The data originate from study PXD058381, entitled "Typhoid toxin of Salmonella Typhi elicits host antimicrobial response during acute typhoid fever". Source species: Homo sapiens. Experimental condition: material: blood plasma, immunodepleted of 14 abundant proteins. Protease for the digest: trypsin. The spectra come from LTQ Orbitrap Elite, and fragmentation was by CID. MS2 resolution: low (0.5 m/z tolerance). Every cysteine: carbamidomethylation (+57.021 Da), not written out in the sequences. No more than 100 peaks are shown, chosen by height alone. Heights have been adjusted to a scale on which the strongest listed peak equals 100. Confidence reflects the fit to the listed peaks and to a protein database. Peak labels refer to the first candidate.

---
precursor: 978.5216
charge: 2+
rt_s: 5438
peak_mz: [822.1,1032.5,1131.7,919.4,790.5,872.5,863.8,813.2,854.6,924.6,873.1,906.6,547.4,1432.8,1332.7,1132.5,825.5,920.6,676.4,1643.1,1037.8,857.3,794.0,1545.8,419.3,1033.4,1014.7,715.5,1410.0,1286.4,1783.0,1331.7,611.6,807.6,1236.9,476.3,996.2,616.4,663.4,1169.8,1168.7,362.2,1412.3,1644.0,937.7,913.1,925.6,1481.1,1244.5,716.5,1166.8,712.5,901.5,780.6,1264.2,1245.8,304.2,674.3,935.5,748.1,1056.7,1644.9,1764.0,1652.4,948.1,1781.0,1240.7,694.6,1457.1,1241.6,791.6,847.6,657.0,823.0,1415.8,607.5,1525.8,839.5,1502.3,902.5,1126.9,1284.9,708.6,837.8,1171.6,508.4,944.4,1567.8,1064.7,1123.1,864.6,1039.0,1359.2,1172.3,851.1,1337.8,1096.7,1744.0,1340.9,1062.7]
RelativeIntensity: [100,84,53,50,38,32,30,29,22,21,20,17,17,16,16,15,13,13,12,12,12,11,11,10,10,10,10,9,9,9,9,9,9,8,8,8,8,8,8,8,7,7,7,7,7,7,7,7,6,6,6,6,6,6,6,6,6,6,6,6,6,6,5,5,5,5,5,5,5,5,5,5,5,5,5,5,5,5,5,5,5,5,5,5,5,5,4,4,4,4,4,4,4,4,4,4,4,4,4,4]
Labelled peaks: 822.1 is y15++ | 1032.5 is y9 | 1131.7 is y10 | 919.4 is y8 | 790.5 is y7 | 872.5 is y16++ | 813.2 is y15-H2O++ | 924.6 is b9 | 906.6 is b9-H2O | 547.4 is y5 | 1432.8 is y13 | 1132.5 is y10 isotope | 825.5 is b8 | 920.6 is y8 isotope | 676.4 is y6 | 1037.8 is b10 | 1545.8 is y14 | 419.3 is y3 | 1033.4 is y9 isotope | 1410.0 is b13 | 1331.7 is y12 | 807.6 is b8-H2O | 476.3 is y4 | 925.6 is b9 isotope | 1166.8 is b11 | 712.5 is b7 | 901.5 is y8-H2O | 304.2 is y2 | 1764.0 is b17-H2O | 694.6 is b7-H2O | 791.6 is y7 isotope | 607.5 is b6-H2O | 1744.0 is y16
Candidate sequences:
* IVTPLTSLVIENEAGDER	99%
Chemical formula: C84H142N22O31; Share of listed intensity explained: 58%; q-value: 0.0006; Species: Homo sapiens; Precursor neutral mass: 1955.029 Da; Termini: one end was not made by the enzyme; Residues the ladder does not order: I1-V2, E17-R18